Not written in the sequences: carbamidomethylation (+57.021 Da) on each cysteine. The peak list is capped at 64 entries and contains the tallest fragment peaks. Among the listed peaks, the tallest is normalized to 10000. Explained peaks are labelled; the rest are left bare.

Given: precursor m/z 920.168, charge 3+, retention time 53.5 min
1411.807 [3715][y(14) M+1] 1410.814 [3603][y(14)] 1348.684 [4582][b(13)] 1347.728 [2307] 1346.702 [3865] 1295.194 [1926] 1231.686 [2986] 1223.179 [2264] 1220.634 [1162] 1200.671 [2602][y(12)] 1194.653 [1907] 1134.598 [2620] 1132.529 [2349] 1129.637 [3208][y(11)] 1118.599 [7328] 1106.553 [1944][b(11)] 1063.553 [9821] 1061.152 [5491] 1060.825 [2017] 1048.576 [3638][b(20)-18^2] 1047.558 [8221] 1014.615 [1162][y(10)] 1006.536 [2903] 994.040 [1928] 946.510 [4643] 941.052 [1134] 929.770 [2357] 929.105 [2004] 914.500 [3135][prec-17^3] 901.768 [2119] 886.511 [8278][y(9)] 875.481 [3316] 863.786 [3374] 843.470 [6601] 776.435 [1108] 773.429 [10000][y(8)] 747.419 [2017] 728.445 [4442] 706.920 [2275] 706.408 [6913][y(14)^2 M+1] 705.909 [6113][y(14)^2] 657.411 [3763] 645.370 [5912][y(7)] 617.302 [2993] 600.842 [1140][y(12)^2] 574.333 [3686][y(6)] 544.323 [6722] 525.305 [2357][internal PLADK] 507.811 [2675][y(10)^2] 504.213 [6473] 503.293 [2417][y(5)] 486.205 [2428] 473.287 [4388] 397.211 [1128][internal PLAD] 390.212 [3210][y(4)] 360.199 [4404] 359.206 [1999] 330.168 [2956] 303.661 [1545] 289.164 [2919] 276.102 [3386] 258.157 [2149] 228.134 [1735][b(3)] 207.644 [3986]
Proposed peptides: {"GLGSGENYTKVLEPLADKLQAALGASR": "high"}
Mods: none; Molecular formula: C120H200N34O40; Intensity explained: 37%; Bond coverage: 12 of 26; Order not fixed by the main ion series: G1-G3, S4-V11, L12-E13, P14-L15, G24-R27

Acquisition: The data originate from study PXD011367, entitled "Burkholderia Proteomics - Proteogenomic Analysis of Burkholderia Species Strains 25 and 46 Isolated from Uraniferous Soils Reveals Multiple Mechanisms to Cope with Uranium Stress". The analysed material came from Burkholderia sp. H5.7(2011). Conditions of this sample: strain: SRS-46; genome: SAMN08567954; material: cells; treatment: uranyl nitrate; dose: 1000 µM uranium; time: 1 day; medium: 4 M medium with 0.04% yeast extract. Peptides were generated by digestion with trypsin. Instrument = Q Exactive.